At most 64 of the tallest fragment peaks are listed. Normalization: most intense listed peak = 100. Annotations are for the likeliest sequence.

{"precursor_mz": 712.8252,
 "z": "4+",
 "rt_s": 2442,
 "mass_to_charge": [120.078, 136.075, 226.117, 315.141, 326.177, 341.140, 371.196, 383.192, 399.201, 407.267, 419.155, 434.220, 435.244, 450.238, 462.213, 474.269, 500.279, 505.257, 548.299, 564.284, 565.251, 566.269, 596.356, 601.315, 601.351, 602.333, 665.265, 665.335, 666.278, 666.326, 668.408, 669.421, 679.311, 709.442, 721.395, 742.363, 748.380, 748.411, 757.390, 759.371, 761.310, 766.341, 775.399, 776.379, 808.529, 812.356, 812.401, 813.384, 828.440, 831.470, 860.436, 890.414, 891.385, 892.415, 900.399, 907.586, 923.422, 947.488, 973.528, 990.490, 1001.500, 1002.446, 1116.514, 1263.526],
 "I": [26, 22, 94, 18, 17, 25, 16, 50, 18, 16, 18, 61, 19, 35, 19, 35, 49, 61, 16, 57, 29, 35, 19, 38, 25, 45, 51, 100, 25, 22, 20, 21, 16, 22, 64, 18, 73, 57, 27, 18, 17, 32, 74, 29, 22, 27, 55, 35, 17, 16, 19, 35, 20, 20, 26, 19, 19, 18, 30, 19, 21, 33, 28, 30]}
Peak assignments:
435.244  y3
564.284  y4
665.335  y5
812.401  y6
900.399  b7
923.422  y7-NH3
462.213  y7-NH3(2+)
679.311  b11-H2O(2+)
120.078  imm F
136.075  imm Y
Best candidate: LDWSHNFTNM[Oxidation]LGYTDPQFTELM[Oxidation]R
Certainty: tentative, 60%
Alternatives: nothing close

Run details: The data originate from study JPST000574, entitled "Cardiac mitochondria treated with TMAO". Organism: Mus musculus. Conditions of this sample: run type: fraction series; material: cardiac mitochondria; extract: SDS-PAGE in-gel tryptic digest. The sample was digested using trypsin. Analysis was carried out on TripleTOF 5600.